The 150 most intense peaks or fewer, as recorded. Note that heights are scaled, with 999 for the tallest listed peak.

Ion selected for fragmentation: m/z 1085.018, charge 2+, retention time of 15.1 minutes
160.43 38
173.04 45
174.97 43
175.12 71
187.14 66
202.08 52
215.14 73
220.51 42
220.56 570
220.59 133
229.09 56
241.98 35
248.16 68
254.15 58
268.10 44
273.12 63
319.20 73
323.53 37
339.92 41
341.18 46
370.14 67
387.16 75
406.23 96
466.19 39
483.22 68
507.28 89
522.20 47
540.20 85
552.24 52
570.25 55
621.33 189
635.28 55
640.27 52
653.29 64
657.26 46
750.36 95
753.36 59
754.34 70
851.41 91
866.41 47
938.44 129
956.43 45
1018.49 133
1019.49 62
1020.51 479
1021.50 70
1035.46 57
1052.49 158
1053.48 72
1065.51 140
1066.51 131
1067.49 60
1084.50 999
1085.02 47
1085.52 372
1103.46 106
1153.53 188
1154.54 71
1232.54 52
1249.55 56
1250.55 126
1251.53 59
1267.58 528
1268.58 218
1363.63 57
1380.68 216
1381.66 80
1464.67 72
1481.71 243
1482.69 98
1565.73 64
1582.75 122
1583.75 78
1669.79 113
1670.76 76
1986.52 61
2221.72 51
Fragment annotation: 248.16 y2 +TK, 319.20 y3 +A, 406.23 y4 +S, 507.28 y5 +T, 621.33 y6 +N, 750.36 y7 +E, 851.41 y8 +T, 938.44 y9 +S, 1052.49 y10 +N, 1153.53 y11 +T, 1267.58 y12 +N, 1380.68 y13 +I, 1481.71 y14 +T, 1582.75 y15 +T, 1669.79 y16 +S, 215.14 b2 +LT, 1035.46 y10-NH3, 1249.55 y12-H2O, 1250.55 y12-NH3, 1363.63 y13-NH3, 1464.67 y14-NH3, 1565.73 y15-NH3, 254.15 b3-H2O, 483.22 b5-NH3, 570.25 b6-NH3, 187.14 a2, 1085.02 precursor^2+, 202.08 internal-NS, 229.09 internal-NN, 273.12 internal-TGN, 387.16 internal-TGNN, 1154.54 y11 M+1, 1268.58 y12 M+1, 1583.75 y15 M+1
Likeliest peptide: LTGNNSTTINTNSTENTSATK
Match probability: 0.99
Alternative assignments: -
Elemental formula: C85H145N27O39; Share of listed intensity explained: 43%; Backbone bonds with an ion: 16 of 20; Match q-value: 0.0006; Taxon: Plasmodium falciparum; Precursor neutral mass: 2168.021 Da

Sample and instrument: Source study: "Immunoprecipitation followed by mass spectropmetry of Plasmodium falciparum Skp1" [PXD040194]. The origin of the sample is Plasmodium falciparum 3D7. Proteolysis was carried out with trypsin. Run on Q Exactive HF, fragmented with HCD.